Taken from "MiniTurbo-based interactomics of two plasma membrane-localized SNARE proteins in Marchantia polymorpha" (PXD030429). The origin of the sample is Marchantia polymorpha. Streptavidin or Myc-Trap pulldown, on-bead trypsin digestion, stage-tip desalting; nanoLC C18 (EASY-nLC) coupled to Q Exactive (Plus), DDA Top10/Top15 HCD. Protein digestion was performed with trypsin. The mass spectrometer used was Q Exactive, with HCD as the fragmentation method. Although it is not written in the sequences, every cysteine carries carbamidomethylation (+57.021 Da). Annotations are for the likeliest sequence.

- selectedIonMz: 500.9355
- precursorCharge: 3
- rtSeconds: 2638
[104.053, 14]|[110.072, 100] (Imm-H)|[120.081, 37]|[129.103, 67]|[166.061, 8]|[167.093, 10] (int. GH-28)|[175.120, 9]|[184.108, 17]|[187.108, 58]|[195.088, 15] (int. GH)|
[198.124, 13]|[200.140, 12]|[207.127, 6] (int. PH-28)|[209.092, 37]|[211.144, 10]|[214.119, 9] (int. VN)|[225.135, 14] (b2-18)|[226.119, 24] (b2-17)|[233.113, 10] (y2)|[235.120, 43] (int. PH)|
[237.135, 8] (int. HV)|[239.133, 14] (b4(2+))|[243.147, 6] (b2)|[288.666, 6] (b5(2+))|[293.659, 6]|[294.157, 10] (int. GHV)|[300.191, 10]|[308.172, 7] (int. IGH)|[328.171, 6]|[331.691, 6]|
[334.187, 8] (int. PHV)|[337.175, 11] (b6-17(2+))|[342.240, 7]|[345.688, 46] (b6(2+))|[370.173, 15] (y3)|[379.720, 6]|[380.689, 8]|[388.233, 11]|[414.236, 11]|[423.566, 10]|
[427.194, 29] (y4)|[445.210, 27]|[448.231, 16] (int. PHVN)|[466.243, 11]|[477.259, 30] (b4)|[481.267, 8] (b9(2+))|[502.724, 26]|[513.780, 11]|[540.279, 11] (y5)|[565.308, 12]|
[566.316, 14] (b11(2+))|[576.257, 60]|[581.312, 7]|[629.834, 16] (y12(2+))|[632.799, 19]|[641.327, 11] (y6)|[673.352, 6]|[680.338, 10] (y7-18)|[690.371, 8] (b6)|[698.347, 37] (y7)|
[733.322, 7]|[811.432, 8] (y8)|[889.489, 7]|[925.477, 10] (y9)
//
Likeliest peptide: NKPHVNIGTIGHVD
Confidence in the match: 0.99
Mods: none
Molecular formula: C65H105N21O20
Precursor mass error: +0.1 ppm
Cleavages seen: 10 of 13
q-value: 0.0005
Precursor neutral mass: 1499.785 Da
Order not fixed by the main ion series: N1-K2, P3-H4, V13-D14